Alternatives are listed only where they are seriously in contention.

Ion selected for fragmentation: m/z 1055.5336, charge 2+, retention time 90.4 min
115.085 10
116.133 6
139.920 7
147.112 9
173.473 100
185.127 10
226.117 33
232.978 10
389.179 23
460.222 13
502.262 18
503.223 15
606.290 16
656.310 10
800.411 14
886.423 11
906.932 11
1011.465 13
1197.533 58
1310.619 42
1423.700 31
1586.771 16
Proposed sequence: ALNPQYIIGEEYLEC(+57.02)VAK
Reliability: 90%
Elemental formula: C95H148N22O30S | Monoisotopic mass: 2109.0452 Da | Share of listed intensity explained: 65% | Bond coverage: 8 of 17 | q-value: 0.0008 | Precursor neutral mass: 2109.053 Da | Order not fixed by the main ion series: A1-L2, N3-Q5, G9-E10, E11-L13, E14-A17
Ions assigned:
115.085 10 unassigned
116.133 6 unassigned
139.920 7 unassigned
147.112 9 y1
173.473 100 unassigned
185.127 10 b2
226.117 33 int PQ
232.978 10 unassigned
389.179 23 int PQY
460.222 13 y4-NH3
502.262 18 int PQYI
503.223 15 int NPQY
606.290 16 y5
656.310 10 unassigned
800.411 14 b7
886.423 11 unassigned
906.932 11 unassigned
1011.465 13 y8
1197.533 58 y10
1310.619 42 y11
1423.700 31 y12
1586.771 16 y13

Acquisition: The sample under study is from Labeo rohita. Sample conditions: material: intestine tissue; treatment: vehicle (PBS injection); time: 48 hours post infection. Proteolytic enzyme: trypsin. Setup: Orbitrap Fusion, HCD.